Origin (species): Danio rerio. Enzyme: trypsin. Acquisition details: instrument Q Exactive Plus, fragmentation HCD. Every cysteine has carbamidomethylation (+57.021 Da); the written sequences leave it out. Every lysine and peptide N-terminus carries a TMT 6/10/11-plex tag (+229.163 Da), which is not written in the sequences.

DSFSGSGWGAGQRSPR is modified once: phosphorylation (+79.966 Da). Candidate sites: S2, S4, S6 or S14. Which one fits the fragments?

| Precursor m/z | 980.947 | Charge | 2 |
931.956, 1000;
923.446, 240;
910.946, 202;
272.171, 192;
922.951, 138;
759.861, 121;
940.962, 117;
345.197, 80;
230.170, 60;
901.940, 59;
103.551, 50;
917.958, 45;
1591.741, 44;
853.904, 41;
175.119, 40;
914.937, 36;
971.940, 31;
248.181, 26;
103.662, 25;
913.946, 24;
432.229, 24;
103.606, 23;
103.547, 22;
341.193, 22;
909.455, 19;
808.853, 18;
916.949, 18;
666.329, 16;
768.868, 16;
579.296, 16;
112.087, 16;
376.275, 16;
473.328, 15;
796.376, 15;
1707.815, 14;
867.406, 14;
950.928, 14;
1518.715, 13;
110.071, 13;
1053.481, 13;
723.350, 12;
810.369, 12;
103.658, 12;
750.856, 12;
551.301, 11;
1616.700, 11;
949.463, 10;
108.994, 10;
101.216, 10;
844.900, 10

The observation of b(7) at 867.406 and b(8) at 1053.481 is consistent with S14 and inconsistent with S6. b(4) at 666.329, b(7) at 867.406 and b(8) at 1053.481: consistent with S14, not with S4. b(2) at 432.229, b(3) at 579.296 and b(4) at 666.329 can be matched with the modification on S14, but not with it on S2. The modification lies on S14, hence DSFSGSGWGAGQRS[Phospho]PR.

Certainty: 0.99
Explained peaks:
m/z 175.119: y(1)
m/z 272.171: y(2)
m/z 1616.700: y(15)
m/z 808.853: y(15)++
m/z 345.197: b(1)
m/z 432.229: b(2)
m/z 579.296: b(3)
m/z 666.329: b(4)
m/z 723.350: b(5)
m/z 867.406: b(7)
m/z 1053.481: b(8)
m/z 341.193: y(3)-H3PO4
m/z 1518.715: y(15)-H3PO4
m/z 759.861: y(15)-H3PO4++
m/z 1591.741: b(14)-H3PO4
m/z 796.376: b(14)-H3PO4++
m/z 844.900: b(15)-H3PO4++
m/z 551.301: a(3)
m/z 931.956: p-H3PO4++
m/z 971.940: p-H2O++
m/z 112.087: imm(R-NH3)
m/z 230.170: cleaved tag